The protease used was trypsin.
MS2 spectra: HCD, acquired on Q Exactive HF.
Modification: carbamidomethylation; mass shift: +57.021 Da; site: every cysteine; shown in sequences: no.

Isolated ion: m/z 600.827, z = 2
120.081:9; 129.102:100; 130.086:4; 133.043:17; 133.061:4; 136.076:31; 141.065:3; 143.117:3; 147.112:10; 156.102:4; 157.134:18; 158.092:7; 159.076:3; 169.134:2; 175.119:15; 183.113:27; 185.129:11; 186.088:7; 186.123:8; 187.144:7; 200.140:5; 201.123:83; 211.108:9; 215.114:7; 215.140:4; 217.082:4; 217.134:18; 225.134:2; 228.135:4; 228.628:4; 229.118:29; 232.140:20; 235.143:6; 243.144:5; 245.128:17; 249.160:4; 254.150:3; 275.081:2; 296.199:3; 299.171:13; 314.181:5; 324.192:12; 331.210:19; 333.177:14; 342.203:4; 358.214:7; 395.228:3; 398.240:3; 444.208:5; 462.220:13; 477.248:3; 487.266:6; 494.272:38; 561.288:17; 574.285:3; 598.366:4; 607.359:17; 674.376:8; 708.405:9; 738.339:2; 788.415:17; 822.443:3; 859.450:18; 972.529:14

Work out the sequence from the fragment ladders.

Precursor neutral mass is 1199.639 Da (m/z 600.827, charge state 2+).

y ions in order from the C-terminus, measured from water plus a proton (19.018):
y1 147.112: +128.094 = K
y? 333.177: +186.065 = a gap (could be W, or A + D, or E + G, in either order)
y? 462.220: +129.043 = E
y? 561.288: +99.068 = V
y? 674.376: +113.088 = L/I
y? 788.415: +114.039 = N
y? 859.450: +71.035 = A
y? 972.529: +113.079 = L/I
What remains between the final y ion and the whole peptide (MH+)? 228.12 = a gap (could be D + L/I, or E + V, in either order)

The b ions, taken from the N-terminus, build up from a proton (1.007):
b2 229.118: +228.111 = a gap (could be D + L/I, or E + V, or M + P, in either order)
b3 342.203: +113.085 = L/I

So far the sequence reads <228.111>LANLVE<186.065>K, with masses in place of the unread parts. Leu and Ile weigh the same, so both are written L.

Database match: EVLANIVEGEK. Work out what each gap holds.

Gap 228.111 -> EV (228.111)
Gap 186.065 -> GE (186.064)
The whole peptide comes to 1199.640 Da, against 1199.639 measured.

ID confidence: very strong, 99%
Fragment annotation:
ion	m/z
y1-H2O	129.102
a2	201.123
b2	229.118
y8	859.450
y5	561.288
y7	788.415
y3	333.177
y9	972.529
internal LAN	299.171
y4	462.220
b3-H2O	324.192
y1	147.112
b2-H2O	211.108
y6	674.376
y4-H2O	444.208
y1-NH3	130.086
b3	342.203
b4-H2O	395.228
internal VLAN	398.240